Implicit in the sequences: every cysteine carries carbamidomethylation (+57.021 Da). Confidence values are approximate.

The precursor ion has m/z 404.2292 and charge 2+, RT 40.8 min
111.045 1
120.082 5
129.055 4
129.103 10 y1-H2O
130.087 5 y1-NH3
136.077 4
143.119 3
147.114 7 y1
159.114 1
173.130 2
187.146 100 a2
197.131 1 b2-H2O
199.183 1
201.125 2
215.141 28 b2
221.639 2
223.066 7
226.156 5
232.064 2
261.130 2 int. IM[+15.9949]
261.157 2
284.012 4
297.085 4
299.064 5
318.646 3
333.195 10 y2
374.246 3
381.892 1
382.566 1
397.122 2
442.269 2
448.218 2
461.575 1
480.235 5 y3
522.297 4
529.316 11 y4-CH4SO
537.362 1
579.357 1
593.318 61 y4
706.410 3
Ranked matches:
- TIIM[+15.9949]WK (prob. 95%)
Monoisotopic mass: 806.4360 Da
Mass error: +9.6 ppm
Bond coverage: 4 of 5
Source protein: Small ribosomal subunit protein RACK1 (RACK1, P63244)
Taxon: Homo sapiens
Residues whose order the peaks leave open: T1-I2

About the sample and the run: The sample was sourced from Homo sapiens. Enzyme used for proteolysis: trypsin. The fragmentation method was HCD.